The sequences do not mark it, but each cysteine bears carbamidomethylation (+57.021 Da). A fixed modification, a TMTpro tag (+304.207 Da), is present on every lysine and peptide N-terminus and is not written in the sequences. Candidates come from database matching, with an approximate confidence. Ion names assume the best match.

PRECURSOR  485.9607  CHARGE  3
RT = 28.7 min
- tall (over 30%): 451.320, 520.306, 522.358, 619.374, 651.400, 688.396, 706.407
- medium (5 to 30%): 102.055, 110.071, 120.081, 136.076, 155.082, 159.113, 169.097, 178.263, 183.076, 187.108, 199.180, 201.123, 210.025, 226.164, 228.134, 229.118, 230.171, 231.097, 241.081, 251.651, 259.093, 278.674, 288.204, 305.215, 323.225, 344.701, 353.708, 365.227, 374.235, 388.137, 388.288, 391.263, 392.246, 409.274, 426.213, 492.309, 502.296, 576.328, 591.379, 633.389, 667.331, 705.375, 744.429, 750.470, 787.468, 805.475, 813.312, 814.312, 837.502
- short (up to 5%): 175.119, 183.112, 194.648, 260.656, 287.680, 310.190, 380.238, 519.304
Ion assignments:
- y1 +K, 451.320
- y1^2, 226.164
- y2 +A, 522.358
- y3 +E, 651.400
- y4 +V, 750.470
- y5 +S, 837.502
- b1 +S, 392.246
- b2 +Q, 520.306
- b3 +V, 619.374
- b4 +S, 706.407
- b5 +V, 805.475
- y3-18, 633.389
- b2-18, 502.296
- b4-18, 688.396
- b5-18, 787.468
- a2, 492.309
- a3, 591.379
- internal VS-28, 159.113
- internal VS-18, 169.097
- internal VS, 187.108
- internal VE-28, 201.123
- internal QV, 228.134
- internal VE, 229.118
- Imm-E, 102.055
- intact tag, 305.215
Best candidate: SQVSVEAK
Posterior probability: 0.99
Lower-ranked matches: none close
Calculated mass: 1454.8590 Da | Intensity explained: 68% | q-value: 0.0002 | Order taken from the database: none

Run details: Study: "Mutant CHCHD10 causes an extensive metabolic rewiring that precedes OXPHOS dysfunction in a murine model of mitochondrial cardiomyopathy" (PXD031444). The sample was obtained from Mus musculus. Recorded for this sample: material: heart. Digestion enzyme: trypsin. For these measurements the instrument was Orbitrap Fusion Lumos and fragmentation was done by HCD.